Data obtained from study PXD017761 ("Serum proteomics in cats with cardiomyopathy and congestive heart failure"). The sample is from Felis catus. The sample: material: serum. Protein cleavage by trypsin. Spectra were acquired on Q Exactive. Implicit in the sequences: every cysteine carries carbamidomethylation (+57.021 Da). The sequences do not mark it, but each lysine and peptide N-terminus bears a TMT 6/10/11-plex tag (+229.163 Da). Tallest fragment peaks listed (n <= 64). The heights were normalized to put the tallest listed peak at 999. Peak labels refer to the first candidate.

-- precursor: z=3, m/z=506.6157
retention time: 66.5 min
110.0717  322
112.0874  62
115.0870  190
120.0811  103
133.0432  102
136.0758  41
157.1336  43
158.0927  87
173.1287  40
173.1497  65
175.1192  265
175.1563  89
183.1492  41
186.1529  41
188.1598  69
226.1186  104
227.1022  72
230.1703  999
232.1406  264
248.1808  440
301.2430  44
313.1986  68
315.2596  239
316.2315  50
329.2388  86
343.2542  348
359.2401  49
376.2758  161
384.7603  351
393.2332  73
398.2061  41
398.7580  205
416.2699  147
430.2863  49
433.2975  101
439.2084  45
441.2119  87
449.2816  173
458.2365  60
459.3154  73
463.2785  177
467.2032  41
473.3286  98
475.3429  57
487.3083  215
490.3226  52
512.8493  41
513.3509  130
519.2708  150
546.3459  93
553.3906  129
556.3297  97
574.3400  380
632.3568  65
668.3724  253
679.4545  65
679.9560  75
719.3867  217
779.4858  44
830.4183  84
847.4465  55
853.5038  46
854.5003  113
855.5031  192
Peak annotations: 175.1192 (y1), 359.2401 (y3), 519.2708 (y4), 632.3568 (y5), 719.3867 (y6), 847.4465 (y7), 329.2388 (b1), 416.2699 (b2), 487.3083 (b3), 574.3400 (b4), 158.0927 (y1-NH3), 830.4183 (y7-NH3), 556.3297 (b4-H2O), 301.2430 (a1), 459.3154 (a3), 546.3459 (a4), 112.0874 (immonium R-NH3), 133.0432 (immonium C(cam)), 230.1703 (tag ion)
Peptide call: VSASPQSLCALR
How sure: very high, 99%
PTMs: only the fixed ones
Calculated monoisotopic mass: 1516.8235 Da
Error: +1.2 ppm
Matched intensity: 37%
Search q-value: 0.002
Protein match: Alpha-2-macroglobulin (A2M, A0ABI7YCN6)
Protein's organism: Felis catus
Precursor neutral mass: 1516.825 Da
Order not shown by the fragments: A10-L11